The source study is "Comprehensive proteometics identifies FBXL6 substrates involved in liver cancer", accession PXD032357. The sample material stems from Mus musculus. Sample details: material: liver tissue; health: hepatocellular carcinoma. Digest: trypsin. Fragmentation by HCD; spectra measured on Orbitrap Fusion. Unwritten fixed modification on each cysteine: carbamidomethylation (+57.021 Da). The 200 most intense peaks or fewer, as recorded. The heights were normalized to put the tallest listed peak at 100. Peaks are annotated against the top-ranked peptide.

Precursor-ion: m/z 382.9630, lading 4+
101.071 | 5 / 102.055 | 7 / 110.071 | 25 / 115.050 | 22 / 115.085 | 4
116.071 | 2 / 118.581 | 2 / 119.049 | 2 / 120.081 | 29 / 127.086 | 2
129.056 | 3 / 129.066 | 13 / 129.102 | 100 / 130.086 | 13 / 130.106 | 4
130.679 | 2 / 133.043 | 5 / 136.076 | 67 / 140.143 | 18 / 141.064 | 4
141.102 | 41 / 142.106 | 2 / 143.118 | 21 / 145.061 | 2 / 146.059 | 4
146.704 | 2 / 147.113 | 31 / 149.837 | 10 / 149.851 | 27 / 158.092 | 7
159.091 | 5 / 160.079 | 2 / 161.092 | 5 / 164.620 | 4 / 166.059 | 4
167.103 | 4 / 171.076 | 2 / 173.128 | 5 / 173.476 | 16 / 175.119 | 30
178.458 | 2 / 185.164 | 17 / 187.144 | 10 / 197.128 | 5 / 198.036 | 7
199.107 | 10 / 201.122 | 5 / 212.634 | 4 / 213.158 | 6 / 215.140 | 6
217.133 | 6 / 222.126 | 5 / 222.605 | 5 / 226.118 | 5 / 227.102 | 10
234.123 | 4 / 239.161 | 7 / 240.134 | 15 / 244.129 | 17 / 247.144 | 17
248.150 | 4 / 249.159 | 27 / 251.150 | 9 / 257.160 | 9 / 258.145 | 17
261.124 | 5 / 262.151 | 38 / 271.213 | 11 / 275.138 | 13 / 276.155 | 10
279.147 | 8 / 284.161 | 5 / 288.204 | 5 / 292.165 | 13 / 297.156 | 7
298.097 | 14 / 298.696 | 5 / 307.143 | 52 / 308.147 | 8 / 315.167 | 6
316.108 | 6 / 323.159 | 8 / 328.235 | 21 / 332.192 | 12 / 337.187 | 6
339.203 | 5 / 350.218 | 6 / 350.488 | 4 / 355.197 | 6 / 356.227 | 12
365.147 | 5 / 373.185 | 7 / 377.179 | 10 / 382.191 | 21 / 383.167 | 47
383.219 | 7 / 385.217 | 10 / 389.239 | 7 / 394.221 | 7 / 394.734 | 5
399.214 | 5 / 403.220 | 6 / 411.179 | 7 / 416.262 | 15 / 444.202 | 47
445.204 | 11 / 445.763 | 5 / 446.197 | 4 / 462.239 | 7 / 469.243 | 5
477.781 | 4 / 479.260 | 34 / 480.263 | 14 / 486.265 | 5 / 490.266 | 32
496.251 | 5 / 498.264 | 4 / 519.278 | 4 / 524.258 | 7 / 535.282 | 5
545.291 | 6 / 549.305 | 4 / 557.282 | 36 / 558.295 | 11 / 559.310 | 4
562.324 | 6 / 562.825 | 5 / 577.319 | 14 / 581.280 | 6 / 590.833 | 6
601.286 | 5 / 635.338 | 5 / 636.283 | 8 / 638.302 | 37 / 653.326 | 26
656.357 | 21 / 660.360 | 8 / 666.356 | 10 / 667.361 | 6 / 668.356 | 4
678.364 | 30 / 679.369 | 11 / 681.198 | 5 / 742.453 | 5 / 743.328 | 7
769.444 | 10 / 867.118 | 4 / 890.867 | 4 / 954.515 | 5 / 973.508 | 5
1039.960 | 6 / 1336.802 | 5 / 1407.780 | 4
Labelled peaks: {"147.11": "y1", "307.14": "y2", "444.20": "y3", "222.61": "y3++", "557.28": "y4", "279.15": "y4++", "656.36": "y5", "769.44": "y6", "292.17": "b2", "129.10": "y1-H2O", "130.09": "y1-NH3", "275.14": "b2-NH3", "350.22": "internal VIH", "411.18": "internal IHC", "469.24": "internal PEK[GG]", "102.06": "immonium E", "110.07": "immonium H", "133.04": "immonium C(cam)", "136.08": "immonium Y", "130.11": "y1-H2O isotope", "308.15": "y2 isotope", "445.20": "y3 isotope"}
Top hit: KYPEK[GG]LVIHCK
How sure: 70%
Not ruled out: K[GG]YPEKLVIHCK (confidence 30%)
From protein: Myotubularin-related protein 12 (Mtmr12, Q80TA6)
Species: Mus musculus